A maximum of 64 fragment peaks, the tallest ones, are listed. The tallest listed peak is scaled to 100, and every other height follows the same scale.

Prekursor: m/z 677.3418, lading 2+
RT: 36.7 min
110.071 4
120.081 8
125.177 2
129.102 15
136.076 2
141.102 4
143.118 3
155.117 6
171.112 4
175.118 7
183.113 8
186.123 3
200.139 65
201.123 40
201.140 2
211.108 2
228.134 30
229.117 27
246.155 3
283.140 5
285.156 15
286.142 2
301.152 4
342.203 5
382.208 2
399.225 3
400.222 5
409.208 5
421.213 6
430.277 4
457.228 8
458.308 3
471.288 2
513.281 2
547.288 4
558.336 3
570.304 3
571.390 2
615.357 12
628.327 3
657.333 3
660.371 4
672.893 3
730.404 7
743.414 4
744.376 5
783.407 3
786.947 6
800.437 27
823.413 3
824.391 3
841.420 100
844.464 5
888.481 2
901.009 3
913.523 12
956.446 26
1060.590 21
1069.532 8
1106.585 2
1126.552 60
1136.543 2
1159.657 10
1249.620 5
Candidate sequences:
1. NIGLDPSSFTFR: 99%
Mods: none
Formula: C61H92N16O19
Precursor mass error: -2.5 ppm
Matched intensity: 64%
Bond coverage: 7 of 11
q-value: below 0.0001
From protein: Uncharacterized protein (Amuc_1988, B2UNT3)
Neutral mass: 1352.669 Da
Order taken from the database: N1-I2, P6-S7, F9-F11
Interpreted peaks:
175.118	y1
570.304	y4
657.333	y5
841.420	y7
421.213	y7++
956.446	y8
1069.532	y9
1126.552	y10
228.134	b2
285.156	b3
823.413	y7-H2O
824.391	y7-NH3
211.108	b2-NH3
200.139	a2
143.118	internal IG-CO
171.112	internal IG
201.123	internal LD-CO
229.117	internal LD
286.142	internal GLD
399.225	internal IGLD
120.081	imm. F
201.140	a2 isotope

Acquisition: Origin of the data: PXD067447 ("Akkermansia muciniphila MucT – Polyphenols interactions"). This one is from Akkermansia muciniphila ATCC BAA-835. The sample: strain: MucT (ATCC BAA-835); material: cells; medium: basal medium; treatment: vehicle control; time: 21 h. Digested with trypsin. Instrument: Orbitrap Exploris 480; fragmentation: HCD.